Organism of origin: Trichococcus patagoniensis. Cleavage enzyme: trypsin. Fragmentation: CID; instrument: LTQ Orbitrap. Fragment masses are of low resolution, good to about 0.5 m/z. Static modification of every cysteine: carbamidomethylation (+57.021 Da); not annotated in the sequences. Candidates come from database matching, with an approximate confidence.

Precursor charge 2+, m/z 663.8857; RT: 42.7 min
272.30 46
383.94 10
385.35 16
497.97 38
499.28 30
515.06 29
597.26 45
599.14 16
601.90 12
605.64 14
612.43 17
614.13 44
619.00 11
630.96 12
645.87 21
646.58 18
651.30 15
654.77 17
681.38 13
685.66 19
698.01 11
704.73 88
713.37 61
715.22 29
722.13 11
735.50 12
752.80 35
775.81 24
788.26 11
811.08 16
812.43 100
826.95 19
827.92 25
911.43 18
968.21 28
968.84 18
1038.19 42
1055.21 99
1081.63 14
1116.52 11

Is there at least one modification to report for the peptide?
Nope.

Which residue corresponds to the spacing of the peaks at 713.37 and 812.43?
The gap is 99.06, which matches valine (V), residue mass 99.07.

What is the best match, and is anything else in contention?
1. MNLGVVTLNIPR (confidence 99%)

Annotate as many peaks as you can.
y2 at 272.30 | y3 at 385.35 | y4 at 499.28 | y5 at 612.43 | y6 at 713.37 | y7 at 812.43 | y8 at 911.43 | y10 at 1081.63 | b5 at 515.06 | b6 at 614.13 | b7 at 715.22 | b6-NH3 at 597.26 | p-H2O 2+ at 654.77

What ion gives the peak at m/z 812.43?
The ion observed at m/z 812.43 is y7. It represents the last 7 residues (VTLNIPR), charge 1+.

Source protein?
Ribonucleoside-triphosphate reductase class III catalytic subunit (C8U37_11194, A0A2T5IJN1), residues 431 to 442.